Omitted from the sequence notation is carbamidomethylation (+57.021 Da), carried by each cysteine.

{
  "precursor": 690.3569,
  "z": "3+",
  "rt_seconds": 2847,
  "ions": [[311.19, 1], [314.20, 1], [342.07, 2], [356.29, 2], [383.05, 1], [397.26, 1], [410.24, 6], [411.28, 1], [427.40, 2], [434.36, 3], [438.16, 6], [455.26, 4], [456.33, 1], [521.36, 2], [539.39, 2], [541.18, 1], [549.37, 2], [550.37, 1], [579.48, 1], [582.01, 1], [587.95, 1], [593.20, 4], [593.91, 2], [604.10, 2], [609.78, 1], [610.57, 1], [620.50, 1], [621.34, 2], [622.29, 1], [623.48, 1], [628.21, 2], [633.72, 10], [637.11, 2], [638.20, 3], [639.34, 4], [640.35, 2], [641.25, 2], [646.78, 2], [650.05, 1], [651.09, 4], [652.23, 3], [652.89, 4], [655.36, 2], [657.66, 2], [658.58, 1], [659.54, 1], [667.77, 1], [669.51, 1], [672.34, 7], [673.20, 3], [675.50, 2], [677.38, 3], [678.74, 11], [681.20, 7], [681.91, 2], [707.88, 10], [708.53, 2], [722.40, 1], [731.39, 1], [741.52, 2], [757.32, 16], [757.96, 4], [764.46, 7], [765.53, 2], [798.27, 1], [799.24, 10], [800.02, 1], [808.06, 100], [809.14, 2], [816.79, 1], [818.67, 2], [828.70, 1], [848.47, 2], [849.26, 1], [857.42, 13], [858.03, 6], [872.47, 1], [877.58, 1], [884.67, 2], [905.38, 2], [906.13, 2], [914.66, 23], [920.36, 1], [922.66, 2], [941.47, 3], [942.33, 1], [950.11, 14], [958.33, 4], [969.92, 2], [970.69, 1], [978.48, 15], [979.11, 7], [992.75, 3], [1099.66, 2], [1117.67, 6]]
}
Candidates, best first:
1) LGANVTVNDGK[Label:13C(6)15N(2)]DLSQDAHAK[Label:13C(6)15N(2)]	99%
PTMs: a heavy SILAC label on K11 and a heavy SILAC label on K20
Molecular formula: C73[13C]12H141N23[15N]4O32
Calculated monoisotopic mass: 2068.0520 Da
Precursor mass error: -1.5 ppm
Intensity explained: 57%
Cleavages seen: 11 of 19
Protein match: UDP-N-acetylmuramoylalanine--D-glutamate ligase (murD, A6QG83)
Location: 31-50
Organism: Staphylococcus aureus
Precursor neutral mass: 2068.049 Da
Stretches of unproven order: D9-G10, K11-L13, Q15-K20
Labelled peaks: {"677.38": "y(6)", "764.46": "y(7)", "651.09": "y(12)^2", "707.88": "y(13)^2", "757.32": "y(14)^2", "808.06": "y(15)^2", "857.42": "y(16)^2", "914.66": "y(17)^2", "950.11": "y(18)^2", "633.72": "y(18)^3", "978.48": "y(19)^2", "356.29": "b(4)", "455.26": "b(5)", "655.36": "b(7)", "941.47": "b(10)", "799.24": "y(15)-H2O^2 or y(15)-NH3^2", "456.33": "b(5) isotope", "765.53": "y(7) isotope", "942.33": "b(10) isotope"}

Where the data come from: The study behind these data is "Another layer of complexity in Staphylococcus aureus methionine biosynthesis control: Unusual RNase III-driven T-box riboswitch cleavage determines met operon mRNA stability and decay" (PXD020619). Origin (species): Staphylococcus aureus subsp. aureus str. Newman. The protease used was trypsin. The data were collected using CID fragmentation. MS2 resolution: low (0.5 m/z tolerance).